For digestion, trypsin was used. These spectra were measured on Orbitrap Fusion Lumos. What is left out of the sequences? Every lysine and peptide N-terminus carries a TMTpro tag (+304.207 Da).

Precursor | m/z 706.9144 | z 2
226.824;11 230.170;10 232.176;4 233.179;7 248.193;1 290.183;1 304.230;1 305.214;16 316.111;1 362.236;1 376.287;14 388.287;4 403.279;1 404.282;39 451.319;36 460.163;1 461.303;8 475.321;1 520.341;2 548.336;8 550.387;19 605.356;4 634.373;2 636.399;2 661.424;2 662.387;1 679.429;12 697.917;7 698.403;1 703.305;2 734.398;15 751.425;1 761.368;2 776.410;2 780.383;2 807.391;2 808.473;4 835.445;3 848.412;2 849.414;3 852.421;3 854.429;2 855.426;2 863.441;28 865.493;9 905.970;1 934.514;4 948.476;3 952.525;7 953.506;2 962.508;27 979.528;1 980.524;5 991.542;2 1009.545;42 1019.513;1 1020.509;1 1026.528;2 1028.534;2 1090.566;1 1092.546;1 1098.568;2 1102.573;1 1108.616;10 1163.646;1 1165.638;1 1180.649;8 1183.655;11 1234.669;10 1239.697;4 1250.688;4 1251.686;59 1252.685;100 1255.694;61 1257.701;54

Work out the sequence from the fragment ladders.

The precursor sits at m/z 706.9144 with charge 2+, so the neutral mass is 1411.814 Da.

y series, reading in from the C-terminus, initial value water plus a proton (19.018):
y1 451.319: +432.301 = K(+304.21)
y2 550.387: +99.068 = V
y3 679.429: +129.042 = E
y4 808.473: +129.044 = E
y5 865.493: +57.020 = G
y6 952.525: +87.032 = S
y7 1009.545: +57.020 = G
Spacing between the final y ion and MH+: 403.28 = V with the terminal +304.21

b ladder, starting at 1.007 for a proton, read from the N-terminus:
b1 404.282: +403.275 = V with the terminal +304.21
b2 461.303: +57.021 = G
b3 548.336: +87.033 = S
b4 605.356: +57.020 = G
b5 734.398: +129.042 = E
b6 863.441: +129.043 = E
b7 962.508: +99.067 = V
Remaining mass between the last b ion and MH+ - H2O: 432.30 = K(+304.21)

matched_peptide = VGSGEEVK; calculated_mass = 1411.817 Da.

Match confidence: almost certain
Peak assignments:
1009.545: y(7)
404.282: b(1)
451.319: y(1)
863.441: b(6)
962.508: b(7)
550.387: y(2)
305.214: intact tag
734.398: b(5)
376.287: a(1)
679.429: y(3)
865.493: y(5)
461.303: b(2)
548.336: b(3)
952.525: y(6)
605.356: b(4)
934.514: y(6)-H2O
808.473: y(4)
835.445: a(6)
520.341: a(3)
661.424: y(3)-H2O
991.542: y(7)-H2O
698.403: parent-NH3++
316.111: internal GEE